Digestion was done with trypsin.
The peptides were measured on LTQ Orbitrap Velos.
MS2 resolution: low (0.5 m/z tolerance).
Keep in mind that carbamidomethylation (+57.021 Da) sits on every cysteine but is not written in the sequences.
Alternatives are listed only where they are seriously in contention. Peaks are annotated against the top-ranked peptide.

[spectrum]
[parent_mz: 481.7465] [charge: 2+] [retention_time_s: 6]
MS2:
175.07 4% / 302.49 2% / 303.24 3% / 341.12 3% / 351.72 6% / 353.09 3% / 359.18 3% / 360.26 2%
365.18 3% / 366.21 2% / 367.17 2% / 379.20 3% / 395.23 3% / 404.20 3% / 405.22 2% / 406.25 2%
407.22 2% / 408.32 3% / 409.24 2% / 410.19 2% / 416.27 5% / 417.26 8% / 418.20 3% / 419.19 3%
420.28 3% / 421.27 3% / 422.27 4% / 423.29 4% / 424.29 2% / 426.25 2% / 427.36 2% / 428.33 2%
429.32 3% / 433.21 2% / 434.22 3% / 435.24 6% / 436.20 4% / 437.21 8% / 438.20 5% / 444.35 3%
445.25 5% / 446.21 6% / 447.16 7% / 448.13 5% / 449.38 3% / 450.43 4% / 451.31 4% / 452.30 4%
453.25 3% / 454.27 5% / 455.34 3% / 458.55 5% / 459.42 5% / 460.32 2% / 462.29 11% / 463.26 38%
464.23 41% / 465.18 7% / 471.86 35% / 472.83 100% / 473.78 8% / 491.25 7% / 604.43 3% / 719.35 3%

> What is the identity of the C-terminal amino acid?
That is arginine (R).

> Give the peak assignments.
y1 +R = 175.07; y2 +K = 303.24; y3 +T = 404.20; y4 +S = 491.25; y5 +I = 604.43; y6 +D = 719.35; y7 2+ +N = 417.26; b3 +END = 359.18; b3-H2O = 341.12; b4-H2O = 454.27; p-H2O 2+ = 472.83

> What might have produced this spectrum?
1. ENDISTKR - almost certain, 99%

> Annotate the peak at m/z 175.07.
Ion y1 is the peak at m/z 175.07: the last residue (R), charge 1+.

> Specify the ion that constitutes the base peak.
What appears at m/z 472.83 is p-H2O 2+, namely the whole peptide after loss of water.

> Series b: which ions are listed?
b3.